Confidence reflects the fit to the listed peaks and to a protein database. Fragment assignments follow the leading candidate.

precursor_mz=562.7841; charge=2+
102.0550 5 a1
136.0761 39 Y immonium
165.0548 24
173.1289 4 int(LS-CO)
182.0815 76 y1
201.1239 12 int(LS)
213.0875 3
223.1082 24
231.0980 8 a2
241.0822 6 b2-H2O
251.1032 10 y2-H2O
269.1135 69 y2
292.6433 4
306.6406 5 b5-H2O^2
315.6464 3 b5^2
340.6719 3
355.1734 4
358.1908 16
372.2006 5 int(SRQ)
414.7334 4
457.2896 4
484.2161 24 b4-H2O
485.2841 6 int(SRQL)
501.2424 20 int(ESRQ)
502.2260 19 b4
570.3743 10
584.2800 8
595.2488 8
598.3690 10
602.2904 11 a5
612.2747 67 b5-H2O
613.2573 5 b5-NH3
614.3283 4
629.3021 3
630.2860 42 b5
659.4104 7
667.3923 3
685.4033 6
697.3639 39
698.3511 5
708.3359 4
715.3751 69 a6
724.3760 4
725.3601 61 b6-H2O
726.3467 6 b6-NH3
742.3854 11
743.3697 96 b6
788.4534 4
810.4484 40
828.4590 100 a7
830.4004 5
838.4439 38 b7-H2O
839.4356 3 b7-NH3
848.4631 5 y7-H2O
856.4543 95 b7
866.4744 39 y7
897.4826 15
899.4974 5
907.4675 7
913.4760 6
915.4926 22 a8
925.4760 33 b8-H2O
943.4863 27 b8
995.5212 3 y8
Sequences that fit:
1. EESRQLLSY (confident, 99%)
PTMs: none | Chemical formula: C48H77N13O18 | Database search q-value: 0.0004 | Stretches of unproven order: S3-R4

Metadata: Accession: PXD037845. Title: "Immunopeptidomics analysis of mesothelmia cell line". Sample: Homo sapiens. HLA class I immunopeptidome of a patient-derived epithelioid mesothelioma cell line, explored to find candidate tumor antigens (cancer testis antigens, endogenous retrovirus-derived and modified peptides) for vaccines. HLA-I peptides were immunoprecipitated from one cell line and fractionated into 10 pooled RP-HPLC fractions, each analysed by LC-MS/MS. Protease treatment was omitted before the peptides were measured. Acquisition was done on Orbitrap Fusion.